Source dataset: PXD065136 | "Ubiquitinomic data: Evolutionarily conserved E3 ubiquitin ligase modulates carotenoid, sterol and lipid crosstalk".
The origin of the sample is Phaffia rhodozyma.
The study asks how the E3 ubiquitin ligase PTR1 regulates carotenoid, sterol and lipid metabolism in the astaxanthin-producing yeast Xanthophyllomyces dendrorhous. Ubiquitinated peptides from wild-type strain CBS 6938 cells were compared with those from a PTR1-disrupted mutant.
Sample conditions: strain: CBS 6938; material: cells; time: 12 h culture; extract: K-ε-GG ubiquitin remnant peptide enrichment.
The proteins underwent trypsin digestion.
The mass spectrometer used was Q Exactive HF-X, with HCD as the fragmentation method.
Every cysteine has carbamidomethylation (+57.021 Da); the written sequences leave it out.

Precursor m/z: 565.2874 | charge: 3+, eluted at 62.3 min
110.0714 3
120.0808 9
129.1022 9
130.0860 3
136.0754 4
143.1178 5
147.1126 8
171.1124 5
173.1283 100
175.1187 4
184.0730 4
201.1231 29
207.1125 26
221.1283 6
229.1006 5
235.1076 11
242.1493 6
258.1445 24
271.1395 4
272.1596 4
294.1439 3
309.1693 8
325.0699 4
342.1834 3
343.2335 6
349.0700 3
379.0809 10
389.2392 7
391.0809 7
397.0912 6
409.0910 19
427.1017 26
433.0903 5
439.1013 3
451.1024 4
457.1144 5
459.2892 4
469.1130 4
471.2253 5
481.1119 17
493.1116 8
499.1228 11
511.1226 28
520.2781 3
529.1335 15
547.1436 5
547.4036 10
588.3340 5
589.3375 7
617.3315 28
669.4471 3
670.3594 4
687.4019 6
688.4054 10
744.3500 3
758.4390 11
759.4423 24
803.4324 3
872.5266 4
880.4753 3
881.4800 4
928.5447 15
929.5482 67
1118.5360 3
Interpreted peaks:
m/z 120.0808: immonium F
m/z 129.1022: y1-H2O
m/z 130.0860: y1-NH3
m/z 147.1126: y1
m/z 207.1125: a2
m/z 235.1076: b2
m/z 258.1445: y2-H2O
m/z 309.1693: y5++
m/z 389.2392: y3
m/z 520.2781: y4
m/z 617.3315: y5
m/z 803.4324: y7
m/z 1118.5360: y10
Match: SFVK[+114.0429]GEESVPMLEK [confident]
Calculated monoisotopic mass: 1692.8393 Da | Mass error: +0.6 ppm | Intensity explained: 20% | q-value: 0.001 | Order taken from the database: S1-F2, V3-K4, G5-E7, S8-V9, L12-E13
Apparently also in the isolation window: TVGLAVEQAIK, charge 2, m/z 564.83; its peaks: b2 201.1231, y4 459.2892, y5 588.3340, y6 687.4019, y7 758.4390, y9 928.5447